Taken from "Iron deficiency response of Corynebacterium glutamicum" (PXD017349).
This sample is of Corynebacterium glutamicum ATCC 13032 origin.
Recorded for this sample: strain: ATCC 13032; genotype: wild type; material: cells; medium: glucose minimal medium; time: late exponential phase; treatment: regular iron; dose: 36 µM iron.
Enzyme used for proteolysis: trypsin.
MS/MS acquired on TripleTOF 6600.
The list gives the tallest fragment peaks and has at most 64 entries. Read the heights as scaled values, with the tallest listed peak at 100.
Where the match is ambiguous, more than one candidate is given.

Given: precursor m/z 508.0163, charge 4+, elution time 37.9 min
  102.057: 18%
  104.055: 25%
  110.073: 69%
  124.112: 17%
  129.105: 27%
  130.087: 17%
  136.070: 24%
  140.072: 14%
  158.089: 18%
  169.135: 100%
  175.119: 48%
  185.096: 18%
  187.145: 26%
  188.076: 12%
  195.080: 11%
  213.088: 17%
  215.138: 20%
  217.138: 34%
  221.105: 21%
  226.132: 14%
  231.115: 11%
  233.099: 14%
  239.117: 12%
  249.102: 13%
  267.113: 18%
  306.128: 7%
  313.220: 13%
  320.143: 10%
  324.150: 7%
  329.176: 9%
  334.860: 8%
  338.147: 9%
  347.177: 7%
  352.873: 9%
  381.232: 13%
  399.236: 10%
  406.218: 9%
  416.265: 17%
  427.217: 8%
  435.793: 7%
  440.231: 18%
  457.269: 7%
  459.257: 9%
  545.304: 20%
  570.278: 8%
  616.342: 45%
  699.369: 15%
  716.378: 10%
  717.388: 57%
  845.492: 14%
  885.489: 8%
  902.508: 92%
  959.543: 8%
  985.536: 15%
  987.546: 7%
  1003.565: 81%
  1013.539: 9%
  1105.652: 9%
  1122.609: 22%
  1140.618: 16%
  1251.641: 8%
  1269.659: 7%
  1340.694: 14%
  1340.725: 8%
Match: LMETTLAEHTGKTAEQIR
Match probability: 0.99
Next best: none
Modifications: none; Bond coverage: 11 of 17; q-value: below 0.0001; Protein match: ATP-dependent Clp protease proteolytic subunit 1 (clpP1, Q8NN02); Protein's organism: Corynebacterium glutamicum
Ion assignments: [(175.12, "y1 +R"), (416.27, "y3 +QI"), (545.30, "y4 +E"), (616.34, "y5 +A"), (717.39, "y6 +T"), (845.49, "y7 +K"), (902.51, "y8 +G"), (1003.57, "y9 +T"), (1140.62, "y10 +H"), (1269.66, "y11 +E"), (1340.69, "y12 +A"), (158.09, "y1-NH3"), (399.24, "y3-NH3"), (699.37, "y6-H2O"), (885.49, "y8-NH3"), (985.54, "y9-H2O"), (1122.61, "y10-H2O"), (1251.64, "y11-H2O"), (217.14, "a2"), (187.15, "internal TL-CO"), (215.14, "internal TL"), (338.15, "internal AEH"), (104.06, "immonium M"), (110.07, "immonium H")]